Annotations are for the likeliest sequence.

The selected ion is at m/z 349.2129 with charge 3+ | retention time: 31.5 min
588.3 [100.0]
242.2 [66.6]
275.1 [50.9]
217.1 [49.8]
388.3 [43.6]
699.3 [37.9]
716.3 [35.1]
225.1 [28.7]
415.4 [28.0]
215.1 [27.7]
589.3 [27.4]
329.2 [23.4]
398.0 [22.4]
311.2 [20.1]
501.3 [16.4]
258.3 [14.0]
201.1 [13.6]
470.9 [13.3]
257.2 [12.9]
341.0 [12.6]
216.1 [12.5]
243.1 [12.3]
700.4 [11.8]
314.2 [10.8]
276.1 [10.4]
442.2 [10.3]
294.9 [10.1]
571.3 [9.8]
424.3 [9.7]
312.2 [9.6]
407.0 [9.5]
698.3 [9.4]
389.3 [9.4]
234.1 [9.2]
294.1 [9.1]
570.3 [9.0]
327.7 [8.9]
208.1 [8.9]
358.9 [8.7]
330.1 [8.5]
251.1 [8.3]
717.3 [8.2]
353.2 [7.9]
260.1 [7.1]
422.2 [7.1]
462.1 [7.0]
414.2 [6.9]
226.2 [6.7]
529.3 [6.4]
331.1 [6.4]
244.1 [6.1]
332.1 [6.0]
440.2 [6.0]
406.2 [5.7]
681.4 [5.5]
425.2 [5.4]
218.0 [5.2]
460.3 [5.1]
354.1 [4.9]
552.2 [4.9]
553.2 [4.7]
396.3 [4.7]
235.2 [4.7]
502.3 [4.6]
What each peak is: y2 (275.1), y3 (388.3), y4 (501.3), y4²⁺ (251.1), y5 (588.3), y5²⁺ (294.9), y6 (716.3), y6²⁺ (358.9), y7²⁺ (415.4), b2 (217.1), b4-H2O (440.2), y3 isotope (389.3), y4 isotope (502.3), y5 isotope (589.3), y6 isotope (717.3)
Candidate: SELQSLLKK [99%]
Error: -1.0 ppm
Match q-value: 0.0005
Protein match: Chaperone protein HtpG (htpG, P46208)
Residues: 363-371
Neutral mass: 1044.617 Da

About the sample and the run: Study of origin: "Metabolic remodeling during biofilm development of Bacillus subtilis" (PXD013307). The sample material stems from Bacillus subtilis subsp. subtilis NCIB 3610 = ATCC 6051 = DSM 10. Conditions of this sample: strain: NCIB 3610; material: pellicle biofilm cells; time: 32 h. Proteins were digested with trypsin. Fragmented using HCD. Fragment masses are of low resolution, good to about 0.5 m/z.